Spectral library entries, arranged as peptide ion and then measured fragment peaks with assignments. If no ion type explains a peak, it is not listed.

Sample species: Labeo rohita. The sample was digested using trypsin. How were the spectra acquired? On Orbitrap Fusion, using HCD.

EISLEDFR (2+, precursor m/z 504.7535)
102.054:6 a1
120.080:45 imm. F
173.127:53 int IS-28
175.117:19 y1
201.121:23 int IS
215.137:91 a2
225.122:9 b2-18
243.132:10 b2
305.159:6 y2-17
312.152:17 b3-18
322.185:89 y2
330.163:6 b3
437.210:24 y3
548.239:8 y4-18
566.252:63 y4
679.333:23 y5
748.353:4 y6-18
766.365:100 y6
Estimated probability: 0.99